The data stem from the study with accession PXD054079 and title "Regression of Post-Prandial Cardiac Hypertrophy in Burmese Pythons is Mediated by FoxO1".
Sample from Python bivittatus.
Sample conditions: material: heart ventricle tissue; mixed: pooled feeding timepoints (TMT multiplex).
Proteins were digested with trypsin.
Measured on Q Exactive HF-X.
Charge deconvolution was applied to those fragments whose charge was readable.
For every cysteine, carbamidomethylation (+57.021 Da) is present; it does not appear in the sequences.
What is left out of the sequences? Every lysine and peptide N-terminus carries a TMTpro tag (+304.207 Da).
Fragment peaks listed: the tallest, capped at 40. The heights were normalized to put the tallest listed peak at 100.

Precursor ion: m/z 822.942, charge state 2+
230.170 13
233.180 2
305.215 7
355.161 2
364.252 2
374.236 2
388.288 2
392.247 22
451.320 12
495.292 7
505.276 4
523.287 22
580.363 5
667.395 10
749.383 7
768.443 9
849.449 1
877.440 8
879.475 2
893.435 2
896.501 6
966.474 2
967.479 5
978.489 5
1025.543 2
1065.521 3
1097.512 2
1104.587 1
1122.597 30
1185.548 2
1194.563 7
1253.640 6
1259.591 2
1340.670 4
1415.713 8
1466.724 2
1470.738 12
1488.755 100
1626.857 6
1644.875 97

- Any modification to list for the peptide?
  No, none to report.

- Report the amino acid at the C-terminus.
  Lysine, written K.

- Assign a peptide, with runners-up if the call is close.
  SMPEQTSEK
Certainty: high, 99%
Close rivals: n/a

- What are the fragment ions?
  1644.875: precursor
1122.597: y7
523.287: b2
392.247: b1
451.320: y1
667.395: y3
768.443: y4
877.440: b5
305.215: intact tag
749.383: b4
495.292: a2
1194.563: b8
1253.640: y8
896.501: y5
580.363: y2
978.489: b6
505.276: b2-H2O
1065.521: b7
879.475: y5-NH3
355.161: PEQ internal
364.252: a1
1025.543: y6
1104.587: y7-H2O
849.449: a5

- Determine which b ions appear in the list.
  b1, b2, b4, b5, b6, b7 and b8.

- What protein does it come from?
  Large ribosomal subunit protein eL30 (RPL30, A0A9F2R680), residues 107 to 115.

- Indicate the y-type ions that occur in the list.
  y1, y2, y3, y4, y5, y6, y7 and y8.

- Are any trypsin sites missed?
  None.